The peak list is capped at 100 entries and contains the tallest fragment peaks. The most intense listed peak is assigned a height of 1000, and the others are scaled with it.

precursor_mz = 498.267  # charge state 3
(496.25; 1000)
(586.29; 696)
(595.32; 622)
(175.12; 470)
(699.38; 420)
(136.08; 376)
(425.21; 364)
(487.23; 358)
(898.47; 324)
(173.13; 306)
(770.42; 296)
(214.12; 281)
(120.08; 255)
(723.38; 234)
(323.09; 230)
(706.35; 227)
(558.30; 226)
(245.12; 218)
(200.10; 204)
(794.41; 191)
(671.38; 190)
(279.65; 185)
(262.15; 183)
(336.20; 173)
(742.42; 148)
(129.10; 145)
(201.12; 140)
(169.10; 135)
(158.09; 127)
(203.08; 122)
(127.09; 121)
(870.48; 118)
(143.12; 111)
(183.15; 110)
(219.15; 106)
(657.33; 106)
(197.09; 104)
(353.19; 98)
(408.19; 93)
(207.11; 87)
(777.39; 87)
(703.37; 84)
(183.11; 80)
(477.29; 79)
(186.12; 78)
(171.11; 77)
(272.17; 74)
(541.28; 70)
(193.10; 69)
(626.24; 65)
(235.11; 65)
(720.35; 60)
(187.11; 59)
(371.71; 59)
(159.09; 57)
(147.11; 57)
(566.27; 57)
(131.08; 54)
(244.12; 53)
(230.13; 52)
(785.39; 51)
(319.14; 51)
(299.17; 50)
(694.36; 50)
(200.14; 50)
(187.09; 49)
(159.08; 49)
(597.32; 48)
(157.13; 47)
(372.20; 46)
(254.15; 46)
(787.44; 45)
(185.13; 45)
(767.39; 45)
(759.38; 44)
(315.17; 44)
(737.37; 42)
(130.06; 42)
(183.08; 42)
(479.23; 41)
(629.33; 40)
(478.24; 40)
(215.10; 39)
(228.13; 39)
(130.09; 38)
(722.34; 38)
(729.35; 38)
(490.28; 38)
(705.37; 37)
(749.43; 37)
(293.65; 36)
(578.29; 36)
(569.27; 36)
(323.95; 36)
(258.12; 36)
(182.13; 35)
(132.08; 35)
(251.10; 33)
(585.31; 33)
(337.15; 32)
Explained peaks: 175.12 (y1 +R), 262.15 (y2 +S), 425.21 (y3 +Y), 496.25 (y4 +A), 595.32 (y5 +V), 723.38 (y6 +Q), 794.41 (y7 +A), 372.20 (b3 +TNR), 487.23 (b4 +D), 244.12 (b4 2+), 586.29 (b5 +V), 293.65 (b5 2+), 699.38 (b6 +I), 770.42 (b7 +A), 898.47 (b8 +Q), 158.09 (y1-NH3), 245.12 (y2-NH3), 408.19 (y3-NH3), 478.24 (y4-H2O), 479.23 (y4-NH3), 578.29 (y5-NH3), 705.37 (y6-H2O), 706.35 (y6-NH3), 353.19 (y6-H2O 2+), 777.39 (y7-NH3), 558.30 (a5), 671.38 (a6), 742.42 (a7), 870.48 (a8), 143.12 (internal VA-CO), 157.13 (internal IA-CO), 171.11 (internal VA), 185.13 (internal IA), 187.11 (internal DV-CO), 200.10 (internal AQ), 200.14 (internal QV-CO), 207.11 (internal AY-CO), 215.10 (internal DV), 228.13 (internal QV), 235.11 (internal AY), 251.10 (internal YS), 299.17 (internal AQV), 136.08 (Imm-Y)
First choice: TNRDVIAQVAYSR, probability 99%
Modified residues: none
Chemical formula: C63H105N21O21
Matched intensity: 64%
Backbone bonds with an ion: 10 of 12
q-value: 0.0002
From protein: Ribosomal protein L5 (PTSG_07253, F2UEH8)
Protein positions: 82-94
Protein's organism: Salpingoeca rosetta
Measured neutral mass: 1491.779 Da
Order not shown by the fragments: T1-R3

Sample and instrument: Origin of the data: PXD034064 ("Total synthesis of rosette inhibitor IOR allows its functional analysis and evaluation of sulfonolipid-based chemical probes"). Digestion of the proteins employed trypsin.